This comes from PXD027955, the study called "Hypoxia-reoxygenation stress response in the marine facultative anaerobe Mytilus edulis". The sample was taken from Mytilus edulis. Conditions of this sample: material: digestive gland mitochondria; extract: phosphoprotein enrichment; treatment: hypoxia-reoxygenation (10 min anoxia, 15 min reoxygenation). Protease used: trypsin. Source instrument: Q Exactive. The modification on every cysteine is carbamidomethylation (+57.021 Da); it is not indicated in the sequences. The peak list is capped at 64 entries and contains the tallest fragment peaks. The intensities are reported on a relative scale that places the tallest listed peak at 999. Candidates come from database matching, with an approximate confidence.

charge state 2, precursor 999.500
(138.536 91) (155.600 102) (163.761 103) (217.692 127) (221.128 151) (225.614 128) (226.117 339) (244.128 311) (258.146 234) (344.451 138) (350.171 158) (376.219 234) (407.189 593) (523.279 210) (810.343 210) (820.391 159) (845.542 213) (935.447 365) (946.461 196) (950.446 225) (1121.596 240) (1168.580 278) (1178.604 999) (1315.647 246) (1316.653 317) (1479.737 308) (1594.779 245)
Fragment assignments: 376.22 is y3 +TQK; 523.28 is y4 +F; 1121.60 is y10; 1178.60 is y11 +G; 1315.65 is y12 +H; 244.13 is b3 +GSV; 407.19 is b4 +Y; 820.39 is b7 +IYH; 258.15 is y2-NH3; 226.12 is b3-H2O; 350.17 is internal SVY; 1316.65 is y12 isotope
Assignment: GSVYIYHGGPTELTFTQK (90%)
Modifications: none
Molecular formula: C92H136N22O28
Theoretical neutral mass: 1996.9894 Da
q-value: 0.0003
Taxon: Mytilus edulis
Residues whose order the peaks leave open: G1-V3, I5-Y6, G9-T14, T16-K18